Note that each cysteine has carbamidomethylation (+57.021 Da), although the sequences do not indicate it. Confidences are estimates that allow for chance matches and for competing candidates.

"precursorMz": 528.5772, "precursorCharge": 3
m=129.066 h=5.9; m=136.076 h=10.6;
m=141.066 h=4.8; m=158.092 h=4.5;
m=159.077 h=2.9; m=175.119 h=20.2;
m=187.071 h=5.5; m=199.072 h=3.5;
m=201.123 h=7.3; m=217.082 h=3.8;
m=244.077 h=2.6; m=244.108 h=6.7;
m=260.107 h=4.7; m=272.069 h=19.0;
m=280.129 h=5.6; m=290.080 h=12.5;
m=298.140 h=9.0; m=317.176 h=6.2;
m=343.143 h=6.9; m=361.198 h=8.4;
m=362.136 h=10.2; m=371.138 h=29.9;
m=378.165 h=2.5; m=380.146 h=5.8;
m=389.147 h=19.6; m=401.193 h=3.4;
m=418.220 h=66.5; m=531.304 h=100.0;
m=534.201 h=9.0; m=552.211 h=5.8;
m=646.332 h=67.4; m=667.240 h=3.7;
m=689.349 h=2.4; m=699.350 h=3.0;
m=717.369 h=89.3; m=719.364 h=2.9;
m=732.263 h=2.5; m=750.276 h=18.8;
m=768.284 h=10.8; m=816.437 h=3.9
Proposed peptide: ECVYDTVADLGWR
Estimated probability: 99%
Mods: only the fixed ones
Chemical formula: C69H102N18O23S
Share of listed intensity explained: 92%
Source protein: triacylglycerol lipase (SMACR_02199, A0A8S8ZSX2)
Location: 415-427
Organism: Sordaria macrospora
Observed mass: 1582.710 Da
Stretches of unproven order: E1-C2
Identified fragments: 531.304 y4; 717.369 y6; 646.332 y5; 418.220 y3; 371.138 b3-18; 175.119 y1; 389.147 b3; 272.069 b2-18; 750.276 b6-18; 290.080 b2; 768.284 b6; 136.076 imm(Y); 362.136 YDT-18 internal; 534.201 b4-18; 361.198 y2; 201.123 TV internal; 244.108 GW internal; 380.146 YDT internal; 552.211 b4; 187.071 AD internal; 260.107 CV internal; 158.092 y1-17; 816.437 y7; 217.082 DT internal; 667.240 b5; 199.072 DT-18 internal; 401.193 y3-17; 699.350 y6-18; 159.077 AD-28 internal; 378.165 VYD internal

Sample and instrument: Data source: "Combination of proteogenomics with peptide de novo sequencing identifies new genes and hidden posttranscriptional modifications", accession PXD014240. Organism: Sordaria macrospora. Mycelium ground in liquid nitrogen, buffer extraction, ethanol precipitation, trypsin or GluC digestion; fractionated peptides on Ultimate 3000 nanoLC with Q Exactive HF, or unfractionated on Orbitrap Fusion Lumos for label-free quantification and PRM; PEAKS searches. Sample conditions: strain: R19027 (wild type); genotype: wild type; genome: PRJNA391581; material: mycelium; time: 7 days; medium: BMM liquid medium; method: trypsin digestion, pH 8. For digestion, trypsin was used.